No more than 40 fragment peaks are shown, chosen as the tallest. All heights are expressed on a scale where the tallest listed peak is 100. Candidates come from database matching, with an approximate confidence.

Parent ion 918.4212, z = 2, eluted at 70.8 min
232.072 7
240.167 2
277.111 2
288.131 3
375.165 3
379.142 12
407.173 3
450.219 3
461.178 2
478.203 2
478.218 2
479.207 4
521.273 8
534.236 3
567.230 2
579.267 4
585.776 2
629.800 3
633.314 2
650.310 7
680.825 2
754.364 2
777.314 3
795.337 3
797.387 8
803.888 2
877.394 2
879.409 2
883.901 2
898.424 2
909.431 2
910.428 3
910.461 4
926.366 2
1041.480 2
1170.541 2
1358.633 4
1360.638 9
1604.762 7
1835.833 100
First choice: AC[Carbamidomethyl]FVTSEMLFEMDKK
Certainty: almost certain
Other contenders: -
Modified residues: carbamidomethylation on C2; Calculated mass: 1834.8304 Da; Precursor error: -1.4 ppm; Share of listed intensity explained: 77%; Bonds covered: 10 of 14; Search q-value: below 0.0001; Source protein: Coenzyme F390 synthetase-like protein (Fjoh_1040, A5FL48); Position in protein: 224-238; Order not shown by the fragments: A1-C2, M12-K15
Peak identities: 232.07 b_2, 375.17 internal MDK, 379.14 b_3, 407.17 internal C[Carbamidomethyl]FV, 478.22 b_4, 521.27 y_4, 579.27 b_5, 585.78 y_9++, 650.31 y_5, 777.31 b_7-H2O, 795.34 b_7, 797.39 y_6, 909.43 precursor-H2O++, 910.46 y_7, 926.37 b_8, 1170.54 y_9, 1358.63 y_11, 1604.76 y_13, 1835.83 precursor

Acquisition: Origin (species): Flavobacterium johnsoniae. Experimental condition: medium: CYE medium. enzyme=trypsin. MS used: timsTOF Pro.